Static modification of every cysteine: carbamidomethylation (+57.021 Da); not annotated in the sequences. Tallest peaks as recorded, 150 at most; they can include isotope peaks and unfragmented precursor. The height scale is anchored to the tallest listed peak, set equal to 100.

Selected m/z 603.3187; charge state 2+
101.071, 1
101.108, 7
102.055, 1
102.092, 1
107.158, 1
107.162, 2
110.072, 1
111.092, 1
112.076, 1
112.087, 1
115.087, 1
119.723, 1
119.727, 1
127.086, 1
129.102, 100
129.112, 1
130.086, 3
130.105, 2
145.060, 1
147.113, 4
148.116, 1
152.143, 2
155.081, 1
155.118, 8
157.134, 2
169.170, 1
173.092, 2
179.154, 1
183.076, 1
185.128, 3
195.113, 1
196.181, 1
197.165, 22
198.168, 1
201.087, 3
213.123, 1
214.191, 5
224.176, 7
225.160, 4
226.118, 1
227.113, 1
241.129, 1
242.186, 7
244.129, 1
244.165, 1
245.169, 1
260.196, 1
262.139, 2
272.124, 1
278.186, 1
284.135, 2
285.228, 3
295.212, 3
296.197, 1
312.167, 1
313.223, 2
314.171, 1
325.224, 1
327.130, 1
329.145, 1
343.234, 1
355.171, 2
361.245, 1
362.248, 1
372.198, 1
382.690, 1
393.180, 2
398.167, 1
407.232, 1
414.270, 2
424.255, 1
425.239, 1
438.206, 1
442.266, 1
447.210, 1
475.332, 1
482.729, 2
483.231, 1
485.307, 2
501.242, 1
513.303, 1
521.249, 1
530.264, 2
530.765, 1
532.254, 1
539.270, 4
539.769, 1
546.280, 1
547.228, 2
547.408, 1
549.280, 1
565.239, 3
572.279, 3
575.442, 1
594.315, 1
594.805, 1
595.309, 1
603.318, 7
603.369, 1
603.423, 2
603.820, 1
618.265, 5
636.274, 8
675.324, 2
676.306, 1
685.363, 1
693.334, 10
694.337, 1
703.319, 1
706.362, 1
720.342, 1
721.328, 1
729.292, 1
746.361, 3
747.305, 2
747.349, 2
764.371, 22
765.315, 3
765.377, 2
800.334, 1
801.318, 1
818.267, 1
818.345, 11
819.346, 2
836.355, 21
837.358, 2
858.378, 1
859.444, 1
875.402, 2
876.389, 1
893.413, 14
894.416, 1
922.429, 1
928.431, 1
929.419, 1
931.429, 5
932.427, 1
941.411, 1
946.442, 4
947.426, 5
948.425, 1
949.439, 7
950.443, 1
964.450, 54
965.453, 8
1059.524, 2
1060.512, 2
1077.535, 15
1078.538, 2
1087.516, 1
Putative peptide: KIAEAGSRMDK
Estimated confidence: confident
Theoretical neutral mass: 1204.6234 Da
Mass error: -0.5 ppm
Share of listed intensity explained: 71%
Backbone bonds with an ion: 9 of 10
Peak labels:
101.108 → a1
102.055 → imm. E
112.087 → imm. R-NH3
129.102 → y1-H2O
129.112 → imm. R
130.086 → y1-NH3
130.105 → y1-H2O+i
145.060 → internal GS
147.113 → y1
148.116 → y1+i
157.134 → internal IA-CO
173.092 → internal AE-CO
183.076 → internal AE-H2O
185.128 → internal IA
201.087 → internal AE
214.191 → a2
224.176 → b2-H2O
225.160 → b2-NH3
242.186 → b2
244.129 → y2-H2O
262.139 → y2
272.124 → internal AEA
285.228 → a3
295.212 → b3-H2O
296.197 → b3-NH3
313.223 → b3
314.171 → internal IAE
329.145 → internal AEAG
372.198 → internal AGSR
382.690 → y7^2
393.180 → y3
407.232 → b8^2
414.270 → a4
424.255 → b4-H2O
425.239 → b4-NH3
438.206 → y8-H2O^2
442.266 → b4
447.210 → y8^2
482.729 → y9^2
483.231 → y9^2+i
485.307 → a5
513.303 → b5
530.264 → b10^2
530.765 → b10^2+i
532.254 → y4-NH3
539.270 → y10^2
539.769 → y10^2+i
549.280 → y4
594.315 → prec-H2O^2
594.805 → prec-NH3^2
595.309 → prec-NH3^2+i
603.318 → prec^2
603.820 → prec^2+i
675.324 → y6-H2O
676.306 → y6-NH3
693.334 → y6
694.337 → y6+i
746.361 → y7-H2O
747.349 → y7-NH3
764.371 → y7
765.377 → y7+i
875.402 → y8-H2O
876.389 → y8-NH3
893.413 → y8
894.416 → y8+i
946.442 → y9-H2O
947.426 → y9-NH3
948.425 → y9-NH3+i
964.450 → y9
965.453 → y9+i
1059.524 → b10
1060.512 → y10-NH3
1077.535 → y10
1078.538 → y10+i

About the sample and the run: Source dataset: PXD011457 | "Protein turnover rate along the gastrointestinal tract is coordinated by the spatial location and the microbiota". The sample material stems from Mus musculus. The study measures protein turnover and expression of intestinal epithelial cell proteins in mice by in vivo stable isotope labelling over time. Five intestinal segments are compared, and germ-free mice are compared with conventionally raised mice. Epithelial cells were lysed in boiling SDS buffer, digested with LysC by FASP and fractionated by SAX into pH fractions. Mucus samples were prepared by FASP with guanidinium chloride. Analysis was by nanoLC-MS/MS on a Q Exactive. Conditions of this sample: fraction: SAX fraction pH 11. Precursor fragmentation: HCD.